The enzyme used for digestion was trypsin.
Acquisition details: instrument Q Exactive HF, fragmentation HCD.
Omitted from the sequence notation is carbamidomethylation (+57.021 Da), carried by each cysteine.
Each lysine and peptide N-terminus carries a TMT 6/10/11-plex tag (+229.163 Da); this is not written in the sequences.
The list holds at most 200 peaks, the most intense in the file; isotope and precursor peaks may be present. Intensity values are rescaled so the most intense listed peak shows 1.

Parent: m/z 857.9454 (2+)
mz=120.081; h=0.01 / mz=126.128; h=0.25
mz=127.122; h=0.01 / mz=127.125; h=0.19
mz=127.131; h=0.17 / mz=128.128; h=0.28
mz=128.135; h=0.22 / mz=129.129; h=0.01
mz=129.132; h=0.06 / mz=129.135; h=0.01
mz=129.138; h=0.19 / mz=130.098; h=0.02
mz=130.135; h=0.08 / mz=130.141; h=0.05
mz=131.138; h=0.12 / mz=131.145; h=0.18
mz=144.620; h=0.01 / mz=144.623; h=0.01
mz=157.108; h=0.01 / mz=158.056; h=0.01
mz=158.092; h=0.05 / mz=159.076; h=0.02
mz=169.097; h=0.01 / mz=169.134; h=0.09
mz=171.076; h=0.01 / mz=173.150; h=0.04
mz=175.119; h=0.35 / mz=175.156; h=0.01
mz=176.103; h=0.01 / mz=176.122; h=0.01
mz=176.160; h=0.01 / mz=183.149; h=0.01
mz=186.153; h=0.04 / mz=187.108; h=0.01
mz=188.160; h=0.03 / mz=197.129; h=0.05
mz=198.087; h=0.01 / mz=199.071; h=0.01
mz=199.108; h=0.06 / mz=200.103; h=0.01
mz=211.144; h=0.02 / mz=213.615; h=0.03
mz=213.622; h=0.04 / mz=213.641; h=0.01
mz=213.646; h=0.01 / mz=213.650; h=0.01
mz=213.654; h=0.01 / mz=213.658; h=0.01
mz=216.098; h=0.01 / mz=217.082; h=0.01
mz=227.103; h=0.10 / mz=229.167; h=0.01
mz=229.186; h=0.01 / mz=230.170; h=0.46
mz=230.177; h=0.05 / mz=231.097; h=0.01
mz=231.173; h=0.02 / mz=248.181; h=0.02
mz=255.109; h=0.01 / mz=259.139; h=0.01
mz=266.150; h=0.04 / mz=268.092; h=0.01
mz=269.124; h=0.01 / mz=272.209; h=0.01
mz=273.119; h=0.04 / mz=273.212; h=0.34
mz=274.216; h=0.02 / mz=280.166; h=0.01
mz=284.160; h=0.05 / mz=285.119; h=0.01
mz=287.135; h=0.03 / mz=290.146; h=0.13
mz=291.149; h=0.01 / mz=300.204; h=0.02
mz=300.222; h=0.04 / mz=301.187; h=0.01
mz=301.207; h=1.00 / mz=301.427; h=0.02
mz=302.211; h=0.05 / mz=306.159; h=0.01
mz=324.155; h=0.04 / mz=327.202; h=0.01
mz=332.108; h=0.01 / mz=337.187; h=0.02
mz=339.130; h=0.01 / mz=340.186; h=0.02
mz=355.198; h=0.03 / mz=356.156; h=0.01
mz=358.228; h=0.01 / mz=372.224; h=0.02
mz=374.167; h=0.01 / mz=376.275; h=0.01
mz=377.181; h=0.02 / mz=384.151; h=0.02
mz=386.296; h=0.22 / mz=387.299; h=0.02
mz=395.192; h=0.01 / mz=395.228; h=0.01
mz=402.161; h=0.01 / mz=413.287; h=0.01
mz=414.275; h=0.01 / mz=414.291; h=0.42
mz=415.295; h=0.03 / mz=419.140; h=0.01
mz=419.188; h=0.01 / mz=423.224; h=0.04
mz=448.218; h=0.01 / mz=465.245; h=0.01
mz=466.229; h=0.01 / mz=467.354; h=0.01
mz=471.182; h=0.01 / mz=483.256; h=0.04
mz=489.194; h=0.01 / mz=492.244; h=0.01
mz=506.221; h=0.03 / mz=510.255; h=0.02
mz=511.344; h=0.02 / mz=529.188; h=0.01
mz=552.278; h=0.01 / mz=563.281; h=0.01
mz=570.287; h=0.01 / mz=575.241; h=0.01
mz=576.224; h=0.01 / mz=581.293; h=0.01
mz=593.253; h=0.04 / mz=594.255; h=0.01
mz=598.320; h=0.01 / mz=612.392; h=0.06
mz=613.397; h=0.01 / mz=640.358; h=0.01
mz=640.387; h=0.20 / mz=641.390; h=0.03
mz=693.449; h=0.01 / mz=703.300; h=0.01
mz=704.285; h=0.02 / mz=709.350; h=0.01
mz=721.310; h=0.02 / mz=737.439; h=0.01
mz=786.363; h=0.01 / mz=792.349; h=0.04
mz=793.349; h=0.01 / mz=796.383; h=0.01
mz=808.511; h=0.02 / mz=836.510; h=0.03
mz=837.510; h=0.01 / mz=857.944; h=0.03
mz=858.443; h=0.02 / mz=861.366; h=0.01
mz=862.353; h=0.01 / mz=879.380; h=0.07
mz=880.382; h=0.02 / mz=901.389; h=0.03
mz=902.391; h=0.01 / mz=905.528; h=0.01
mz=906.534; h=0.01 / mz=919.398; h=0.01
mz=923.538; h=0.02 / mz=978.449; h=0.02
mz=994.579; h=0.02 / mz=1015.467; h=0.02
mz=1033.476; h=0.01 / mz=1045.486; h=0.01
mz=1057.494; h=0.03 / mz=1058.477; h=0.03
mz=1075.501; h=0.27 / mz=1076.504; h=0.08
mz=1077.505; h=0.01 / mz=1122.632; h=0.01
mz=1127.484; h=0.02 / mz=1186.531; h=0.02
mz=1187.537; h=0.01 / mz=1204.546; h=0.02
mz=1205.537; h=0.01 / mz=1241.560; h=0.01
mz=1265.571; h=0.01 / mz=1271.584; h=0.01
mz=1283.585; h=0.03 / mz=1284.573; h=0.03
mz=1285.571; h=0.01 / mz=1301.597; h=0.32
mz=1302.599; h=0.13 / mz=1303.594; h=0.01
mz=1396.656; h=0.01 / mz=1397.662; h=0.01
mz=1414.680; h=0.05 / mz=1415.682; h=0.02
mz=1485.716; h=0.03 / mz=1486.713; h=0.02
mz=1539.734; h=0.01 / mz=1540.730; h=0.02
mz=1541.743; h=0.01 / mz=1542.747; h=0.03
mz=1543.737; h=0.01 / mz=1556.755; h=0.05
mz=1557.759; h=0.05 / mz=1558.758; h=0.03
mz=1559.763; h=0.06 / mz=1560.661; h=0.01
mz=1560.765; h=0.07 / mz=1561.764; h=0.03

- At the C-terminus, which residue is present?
  Arginine, R.

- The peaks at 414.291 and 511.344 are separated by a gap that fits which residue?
  The difference is 97.053, which corresponds to proline (P), residue mass 97.053.

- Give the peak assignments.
  175.119 is y1 +R, 290.146 is y2 +D, 419.188 is y3 +E, 506.221 is y4 +S, 593.253 is y5 +S, 721.310 is y6 +Q, 792.349 is y7 +A, 879.380 is y8 +S, 978.449 is y9 +V, 1075.501 is y10 +P, 1204.546 is y11 +E, 1301.597 is y12 +P, 1414.680 is y13 +L, 301.207 is b1 +A, 414.291 is b2 +L, 511.344 is b3 +P, 640.387 is b4 +E, 737.439 is b5 +P, 836.510 is b6 +V, 923.538 is b7 +S, 994.579 is b8 +A, 1122.632 is b9 +Q, 157.108 is y1-H2O, 158.092 is y1-NH3, 273.119 is y2-NH3, 402.161 is y3-NH3, 489.194 is y4-NH3, 575.241 is y5-H2O, 576.224 is y5-NH3, 703.300 is y6-H2O, 704.285 is y6-NH3, 861.366 is y8-H2O, 862.353 is y8-NH3, 1057.494 is y10-H2O, 1058.477 is y10-NH3, 1186.531 is y11-H2O, 1283.585 is y12-H2O, 1284.573 is y12-NH3, 1397.662 is y13-NH3, 905.528 is b7-H2O, 273.212 is a1, 386.296 is a2, 612.392 is a4, 808.511 is a6, 857.944 is parent++, 159.076 is internal SA, 169.097 is internal VS-H2O, 169.134 is internal PV-CO, 183.149 is internal LP-CO, 187.108 is internal VS, 197.129 is internal PV, 198.087 is internal QS-H2O, 199.071 is internal SE-H2O, 199.108 is internal PE-CO, 200.103 is internal AQ, 211.144 is internal LP, 216.098 is internal QS, 217.082 is internal SE, 227.103 is internal PE, 266.150 is internal PVS-H2O, 269.124 is internal SAQ-H2O, 284.160 is internal PVS, 287.135 is internal SAQ, 324.155 is internal PEP, 332.108 is internal SED, 340.186 is internal LPE, 355.198 is internal PVSA, 374.167 is internal SAQS, 419.140 is internal SSED, 423.224 is internal PEPV, 483.256 is internal PVSAQ, 510.255 is internal PEPVS, 570.287 is internal PVSAQS, 581.293 is internal PEPVSA, 230.170 is whole tag, 126.128 is reporter ion, 127.122 is reporter ion, 127.125 is reporter ion, 127.131 is reporter ion, 128.128 is reporter ion, 128.135 is reporter ion, 129.129 is reporter ion, 129.132 is reporter ion, 129.135 is reporter ion, 129.138 is reporter ion, 130.135 is reporter ion, 130.141 is reporter ion, 131.138 is reporter ion, 131.145 is reporter ion, 176.122 is y1 13C, 231.173 is whole tag 13C, 274.216 is a1 13C, 291.149 is y2 13C, 302.211 is b1 13C, 387.299 is a2 13C, 415.295 is b2 13C, 594.255 is y5 13C, 613.397 is a4 13C, 641.390 is b4 13C, 793.349 is y7 13C, 837.510 is b6 13C, 858.443 is parent++ 13C, 880.382 is y8 13C, 906.534 is b7-H2O 13C, 1076.504 is y10 13C, 1077.505 is y10 13C2, 1187.537 is y11-H2O 13C, 1285.571 is y12-NH3 13C, 1302.599 is y12 13C, 1303.594 is y12 13C2, 1415.682 is y13 13C

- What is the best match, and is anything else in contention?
  ALPEPVSAQSSEDR, very strong, 99%

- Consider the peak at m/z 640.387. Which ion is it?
  You are looking at b4 at m/z 640.387, which corresponds to the first 4 residues (ALPE), charge 1+.

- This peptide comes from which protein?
  CDKN1A interacting zinc finger protein 1 (Ciz1, Q8VEH2), residues 448 to 461.

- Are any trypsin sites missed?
  The peptide contains none.